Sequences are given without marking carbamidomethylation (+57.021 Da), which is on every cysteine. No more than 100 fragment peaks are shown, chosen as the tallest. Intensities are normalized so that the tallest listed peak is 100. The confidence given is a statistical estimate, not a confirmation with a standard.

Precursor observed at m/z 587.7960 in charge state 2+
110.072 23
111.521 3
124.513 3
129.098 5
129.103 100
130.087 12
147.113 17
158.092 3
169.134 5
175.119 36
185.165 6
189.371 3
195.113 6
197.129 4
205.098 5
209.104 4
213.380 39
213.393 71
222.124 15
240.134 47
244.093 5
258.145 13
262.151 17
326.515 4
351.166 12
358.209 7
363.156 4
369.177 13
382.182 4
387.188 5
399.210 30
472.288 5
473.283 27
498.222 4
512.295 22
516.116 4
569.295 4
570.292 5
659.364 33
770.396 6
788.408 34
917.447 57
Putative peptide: EKEEFIHSR
Reliability: 99%
PTMs: none; Formula: C51H79N15O17; Matched intensity: 48%; Bond coverage: 7 of 8; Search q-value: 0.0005; Protein match: Cytochrome c oxidase assembly factor 8 (COA8, Q96IL0); Taxon: Homo sapiens; Neutral mass: 1173.577 Da; Residues whose order the peaks leave open: E1-K2
Peaks accounted for:
110.072	immonium H
158.092	y1-NH3
175.119	y1
240.134	b2-H2O
258.145	b2
262.151	y2
369.177	b3-H2O
382.182	y3-NH3
387.188	b3
399.210	y3
498.222	b4-H2O
512.295	y4
659.364	y5
770.396	y6-H2O
788.408	y6
917.447	y7

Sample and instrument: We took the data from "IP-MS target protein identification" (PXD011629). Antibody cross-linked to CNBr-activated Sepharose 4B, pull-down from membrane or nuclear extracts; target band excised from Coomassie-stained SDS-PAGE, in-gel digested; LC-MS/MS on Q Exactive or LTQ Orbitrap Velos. Conditions of this sample: material: SDS-PAGE gel band of immunoprecipitate; treatment: immunoprecipitation with monoclonal antibody; extract: antibody pull-down, in-gel digest. Proteolytic enzyme: trypsin. Fragmentation by HCD.